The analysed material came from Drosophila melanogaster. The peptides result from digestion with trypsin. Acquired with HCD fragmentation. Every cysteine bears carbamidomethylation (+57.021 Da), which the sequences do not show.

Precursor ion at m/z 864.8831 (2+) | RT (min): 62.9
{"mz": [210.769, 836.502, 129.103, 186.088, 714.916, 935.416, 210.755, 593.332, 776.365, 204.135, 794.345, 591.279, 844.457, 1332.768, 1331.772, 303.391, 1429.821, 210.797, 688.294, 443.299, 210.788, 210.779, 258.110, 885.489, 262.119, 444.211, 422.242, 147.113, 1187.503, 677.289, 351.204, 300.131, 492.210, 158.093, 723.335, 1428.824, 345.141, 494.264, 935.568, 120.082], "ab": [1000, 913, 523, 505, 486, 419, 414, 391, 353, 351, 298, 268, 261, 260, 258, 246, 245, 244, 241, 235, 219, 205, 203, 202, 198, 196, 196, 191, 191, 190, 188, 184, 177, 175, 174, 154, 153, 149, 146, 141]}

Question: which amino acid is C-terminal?
Lysine, i.e. K.

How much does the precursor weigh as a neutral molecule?
That works out to 1727.752 Da: (m/z − 1.00728) × 2.

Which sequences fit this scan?
1. SKYYDHPDGEDAFGK, 95%

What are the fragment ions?
120.082,F immonium
129.103,y1-H2O
147.113,y1
204.135,y2
351.204,y3
422.242,y4
723.335,y7
794.345,b6
935.416,y9
1187.503,y11
Apparently also in the isolation window: NANPPAEVVPPQAPAKK, 2+, precursor 864.48. Ions: b2 186.088, b3 300.131, y4 443.299, y8 836.502, y9 935.568, y13 1331.772, y14 1428.824